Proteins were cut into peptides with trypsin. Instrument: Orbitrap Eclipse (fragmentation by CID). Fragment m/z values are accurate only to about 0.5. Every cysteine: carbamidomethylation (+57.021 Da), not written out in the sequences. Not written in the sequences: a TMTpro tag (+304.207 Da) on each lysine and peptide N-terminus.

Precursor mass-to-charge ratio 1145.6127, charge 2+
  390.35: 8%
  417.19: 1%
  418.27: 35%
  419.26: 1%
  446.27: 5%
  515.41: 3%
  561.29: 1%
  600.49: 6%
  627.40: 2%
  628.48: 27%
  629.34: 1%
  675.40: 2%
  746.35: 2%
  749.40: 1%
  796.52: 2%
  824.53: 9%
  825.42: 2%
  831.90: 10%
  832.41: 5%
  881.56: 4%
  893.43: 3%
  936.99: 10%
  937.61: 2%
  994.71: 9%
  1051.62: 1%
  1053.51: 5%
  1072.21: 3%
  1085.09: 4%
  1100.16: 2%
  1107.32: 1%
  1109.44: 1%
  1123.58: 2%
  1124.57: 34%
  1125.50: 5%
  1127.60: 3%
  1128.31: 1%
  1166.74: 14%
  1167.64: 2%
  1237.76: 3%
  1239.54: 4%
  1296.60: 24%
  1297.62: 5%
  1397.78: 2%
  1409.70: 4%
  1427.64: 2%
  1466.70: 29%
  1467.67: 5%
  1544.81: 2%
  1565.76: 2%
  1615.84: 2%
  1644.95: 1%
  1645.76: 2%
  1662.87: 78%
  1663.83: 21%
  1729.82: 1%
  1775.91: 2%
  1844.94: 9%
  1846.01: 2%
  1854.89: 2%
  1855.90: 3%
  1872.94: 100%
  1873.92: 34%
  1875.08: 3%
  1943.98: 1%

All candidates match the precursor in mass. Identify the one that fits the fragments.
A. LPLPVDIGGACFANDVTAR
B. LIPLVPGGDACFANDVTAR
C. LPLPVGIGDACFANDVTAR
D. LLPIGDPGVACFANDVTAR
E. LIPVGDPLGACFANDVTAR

Candidate C, LPLPVGIGDACFANDVTAR.

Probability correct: 99%
Peak annotations: 1872.94 [y18], 1662.87 [y16], 418.27 [b1], 1873.92 [y18 M+1], 1124.57 [y10], 1466.70 [y14], 628.48 [b3], 1296.60 [y12], 1663.83 [y16 M+1], 1166.74 [b9], 936.99 [y18++], 831.90 [y16++], 994.71 [b7], 824.53 [b5], 1844.94 [b15], 390.35 [a1], 600.49 [a3], 1125.50 [y10 M+1], 1467.67 [y14 M+1], 1297.62 [y12 M+1], 446.27 [y4], 1053.51 [y9], 1409.70 [y13], 1239.54 [y11], 881.56 [b6], 893.43 [y8], 1855.90 [y18-NH3], 515.41 [b2], 1237.76 [b10], 796.52 [a5], 746.35 [y7], 1645.76 [y16-NH3], 1854.89 [y18-H2O], 1167.64 [b9 M+1], 1615.84 [b13], 1565.76 [y15], 1397.78 [b11], 1846.01 [b15 M+1], 675.40 [y6], 825.42 [b5 M+1], 419.26 [b1 M+1], 629.34 [b3 M+1], 561.29 [y5]